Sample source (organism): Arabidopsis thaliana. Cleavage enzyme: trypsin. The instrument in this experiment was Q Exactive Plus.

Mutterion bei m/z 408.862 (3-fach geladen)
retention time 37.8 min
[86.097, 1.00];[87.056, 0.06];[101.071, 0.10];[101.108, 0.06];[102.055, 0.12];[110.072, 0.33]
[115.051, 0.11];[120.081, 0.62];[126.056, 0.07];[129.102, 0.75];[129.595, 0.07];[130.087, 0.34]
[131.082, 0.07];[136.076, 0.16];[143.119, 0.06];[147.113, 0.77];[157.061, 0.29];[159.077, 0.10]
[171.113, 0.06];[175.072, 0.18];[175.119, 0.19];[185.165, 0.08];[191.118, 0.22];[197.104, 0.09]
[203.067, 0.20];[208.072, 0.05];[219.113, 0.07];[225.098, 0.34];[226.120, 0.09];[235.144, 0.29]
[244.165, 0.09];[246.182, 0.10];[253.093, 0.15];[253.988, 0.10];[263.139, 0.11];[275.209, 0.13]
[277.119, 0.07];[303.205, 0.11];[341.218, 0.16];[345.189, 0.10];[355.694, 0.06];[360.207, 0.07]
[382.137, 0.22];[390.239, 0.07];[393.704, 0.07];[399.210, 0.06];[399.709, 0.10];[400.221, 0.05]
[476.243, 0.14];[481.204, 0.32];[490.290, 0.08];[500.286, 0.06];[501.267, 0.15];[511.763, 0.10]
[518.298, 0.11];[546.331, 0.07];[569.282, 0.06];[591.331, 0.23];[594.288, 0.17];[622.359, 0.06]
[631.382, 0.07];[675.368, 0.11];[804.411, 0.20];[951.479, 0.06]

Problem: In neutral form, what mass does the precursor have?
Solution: The value is 1223.564 Da, the product of (m/z − 1.00728) and 3.

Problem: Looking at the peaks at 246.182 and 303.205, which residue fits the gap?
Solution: Observed 57.023, residue mass 57.021, matched to glycine (G).

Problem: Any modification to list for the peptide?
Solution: No.

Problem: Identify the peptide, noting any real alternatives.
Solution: SDAFEEKDGVK
Est. probability: 0.99

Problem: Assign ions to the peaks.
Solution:
101.108 imm K
102.055 imm E
120.081 imm F
129.102 y1-H2O
130.087 y1-NH3
147.113 y1
175.072 a2
203.067 b2
246.182 y2
303.205 y3
393.704 y7-H2O^2
400.221 y4-H2O
476.243 y8^2
481.204 b9-H2O^2
511.763 y9^2
546.331 y5
675.368 y6
804.411 y7
951.479 y8
Further peaks fit a co-eluting peptide: DHEVLLQDKK, 3+, precursor 408.89. Ions: b2 253.093, y2 275.209, b3 382.137, y3 390.239, y4 518.298, b5 594.288, y5 631.382